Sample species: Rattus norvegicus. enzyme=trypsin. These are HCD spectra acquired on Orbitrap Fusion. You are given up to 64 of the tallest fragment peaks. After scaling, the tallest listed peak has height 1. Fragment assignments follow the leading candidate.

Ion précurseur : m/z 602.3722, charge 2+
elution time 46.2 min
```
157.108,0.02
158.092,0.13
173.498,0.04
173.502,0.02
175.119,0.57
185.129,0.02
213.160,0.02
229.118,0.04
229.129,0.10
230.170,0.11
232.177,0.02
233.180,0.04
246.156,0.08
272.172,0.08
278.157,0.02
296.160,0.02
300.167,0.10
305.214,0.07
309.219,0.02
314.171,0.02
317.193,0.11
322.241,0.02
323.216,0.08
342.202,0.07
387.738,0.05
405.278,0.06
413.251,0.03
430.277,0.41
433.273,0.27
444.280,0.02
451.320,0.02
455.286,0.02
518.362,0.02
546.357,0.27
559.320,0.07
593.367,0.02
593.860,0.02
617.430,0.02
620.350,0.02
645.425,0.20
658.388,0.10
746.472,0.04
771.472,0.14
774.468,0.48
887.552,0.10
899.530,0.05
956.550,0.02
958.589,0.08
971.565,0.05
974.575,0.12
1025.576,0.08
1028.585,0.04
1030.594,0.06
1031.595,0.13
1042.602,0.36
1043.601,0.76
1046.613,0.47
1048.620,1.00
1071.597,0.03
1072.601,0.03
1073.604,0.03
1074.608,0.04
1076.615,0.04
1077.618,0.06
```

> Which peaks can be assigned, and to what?
157.108 y1-H2O
158.092 y1-NH3
175.119 y1
185.129 int. IA
213.160 int. LV
229.118 int. VE
229.129 y2-NH3
246.156 y2
296.160 int. EIA-H2O
300.167 y3-NH3
305.214 tag ion
314.171 int. EIA
317.193 y3
342.202 int. LVE
405.278 a1
413.251 y4-NH3
430.277 y4
433.273 b1
455.286 int. LVEI
518.362 a2
546.357 b2
559.320 y5
593.367 prec-H2O 2+
593.860 prec-NH3 2+
617.430 a3
645.425 b3
658.388 y6
746.472 a4
771.472 y7
774.468 b4
887.552 b5
958.589 b6

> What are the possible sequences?
[+304.2071]-QLVEIAAR - very high

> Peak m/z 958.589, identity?
That's b6 at m/z 958.589, in other words the first 6 residues (QLVEIA), charge 1+.